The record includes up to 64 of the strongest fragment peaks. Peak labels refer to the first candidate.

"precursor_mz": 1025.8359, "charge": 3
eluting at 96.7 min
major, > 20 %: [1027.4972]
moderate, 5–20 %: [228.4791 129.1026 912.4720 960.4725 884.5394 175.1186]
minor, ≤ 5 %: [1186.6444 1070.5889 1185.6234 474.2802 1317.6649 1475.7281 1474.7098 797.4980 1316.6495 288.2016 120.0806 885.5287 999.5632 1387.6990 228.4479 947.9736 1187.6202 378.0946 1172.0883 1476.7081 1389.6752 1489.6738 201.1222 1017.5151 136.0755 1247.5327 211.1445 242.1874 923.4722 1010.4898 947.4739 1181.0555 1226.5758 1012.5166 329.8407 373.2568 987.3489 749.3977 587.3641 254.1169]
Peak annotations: 175.1186 = y1 +R | 288.2016 = y2 +I | 474.2802 = y3 +W | 587.3641 = y4 +L | 797.4980 = y6 +PL | 884.5394 = y7 +S | 999.5632 = y8 +D | 1070.5889 = y9 +A | 1185.6234 = y10 +D | 1316.6495 = y11 +M | 1387.6990 = y12 +A | 1474.7098 = y13 +S | 242.1874 = b2 +KI | 1012.5166 = b9 | 1181.0555 = y21-H2O++ | 378.0946 = internal DM(ox)D
Best hit: KIPLMNGEEVDM(ox)DLSAMDADSPLLWIR
Probability: 0.70
Could also be: KIPLM(ox)NGEEVDMDLSAMDADSPLLWIR 0.30
Source protein: Transcription initiation factor TFIID subunit 2 (TAF2, Q6P1X5); Protein's organism: Homo sapiens

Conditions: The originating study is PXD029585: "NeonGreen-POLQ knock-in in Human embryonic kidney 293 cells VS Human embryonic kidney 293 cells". Organism: Homo sapiens. Sample details: strain: HEK-293T; material: nuclear extract; extract: mNeonGreen-Trap immunoprecipitation. Digest: trypsin. MS2 spectra: HCD, acquired on Orbitrap Exploris 480.